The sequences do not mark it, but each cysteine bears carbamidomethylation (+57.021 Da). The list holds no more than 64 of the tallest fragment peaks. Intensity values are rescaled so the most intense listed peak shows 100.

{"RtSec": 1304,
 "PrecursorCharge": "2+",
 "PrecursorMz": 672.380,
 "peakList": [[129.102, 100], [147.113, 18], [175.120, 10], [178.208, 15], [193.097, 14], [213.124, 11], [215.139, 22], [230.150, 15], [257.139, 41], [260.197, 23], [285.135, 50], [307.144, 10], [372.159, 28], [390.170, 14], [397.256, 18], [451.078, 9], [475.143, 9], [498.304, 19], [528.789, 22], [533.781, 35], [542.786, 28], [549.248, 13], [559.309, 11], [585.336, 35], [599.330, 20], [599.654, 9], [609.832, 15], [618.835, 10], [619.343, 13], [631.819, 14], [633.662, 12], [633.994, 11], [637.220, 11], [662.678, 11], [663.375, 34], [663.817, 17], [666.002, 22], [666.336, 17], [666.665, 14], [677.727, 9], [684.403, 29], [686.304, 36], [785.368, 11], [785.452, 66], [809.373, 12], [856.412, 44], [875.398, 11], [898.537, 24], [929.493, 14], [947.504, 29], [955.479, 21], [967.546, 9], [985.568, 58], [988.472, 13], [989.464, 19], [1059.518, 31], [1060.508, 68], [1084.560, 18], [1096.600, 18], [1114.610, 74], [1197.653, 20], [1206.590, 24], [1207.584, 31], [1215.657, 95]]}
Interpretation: KTESLTVSTHLK
Confidence in the match: 99%
Modifications: none | Elemental formula: C58H102N16O20 | Share of listed intensity explained: 53% | Species: Flavobacterium johnsoniae | Stretches of unproven order: none
Assigned peaks:
- y1, 147.113
- y2, 260.197
- y3, 397.256
- y4, 498.304
- y5, 585.336
- y6, 684.403
- y7, 785.452
- y8, 898.537
- y9, 985.568
- y10, 1114.610
- y11, 1215.657
- b2, 230.150
- b5, 559.309
- b9, 947.504
- b10, 1084.560
- b10(2+), 542.786
- b11, 1197.653
- b11(2+), 599.330
- y1-H2O, 129.102
- y10-H2O, 1096.600
- b2-NH3, 213.124
- b9-H2O, 929.493
- b10-H2O(2+), 533.781
- precursor-H2O(2+), 663.375
- internal-LT, 215.139
Likely also present: EIM[Oxidation]VGIHNQCK [z=2] - y2 307.144, b3 390.170, y4 549.248, y5 686.304, y7 856.412, y8 955.479

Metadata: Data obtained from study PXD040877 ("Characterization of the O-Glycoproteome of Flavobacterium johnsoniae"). Material from Flavobacterium johnsoniae UW101 was analysed. Sample conditions: strain: UW101; extract: SDS-PAGE gel bands, trypsin digest. The digesting enzyme was trypsin. Acquisition was done on Orbitrap Fusion Lumos.